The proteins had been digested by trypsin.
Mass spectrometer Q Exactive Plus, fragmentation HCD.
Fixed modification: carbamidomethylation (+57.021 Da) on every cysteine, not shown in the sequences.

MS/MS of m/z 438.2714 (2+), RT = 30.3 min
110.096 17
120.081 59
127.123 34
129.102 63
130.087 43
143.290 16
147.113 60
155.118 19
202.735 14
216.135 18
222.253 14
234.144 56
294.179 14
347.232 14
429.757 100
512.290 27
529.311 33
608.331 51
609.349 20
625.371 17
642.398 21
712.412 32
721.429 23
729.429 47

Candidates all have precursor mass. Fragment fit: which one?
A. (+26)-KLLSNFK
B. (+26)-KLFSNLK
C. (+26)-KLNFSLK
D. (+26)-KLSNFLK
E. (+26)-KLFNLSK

Select E ((+26)-KLFNLSK). Matched b and y ions stand at 6 for A, 5 for B, 7 for C, 5 for D and 9 for E.

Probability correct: 0.90
Fragment annotation:
y1 +K	147.113
y2 +S	234.144
y3 +L	347.232
y5 +FN	608.331
y6 +L	721.429
b1 +(+26)-K	155.118
b4 +LFN	529.311
b5 +L	642.398
b6 +S	729.429
y1-H2O	129.102
y1-NH3	130.087
y2-H2O	216.135
b4-NH3	512.290
b5-NH3	625.371
b6-NH3	712.412
a1	127.123
prec-NH3 2+	429.757
immonium F	120.081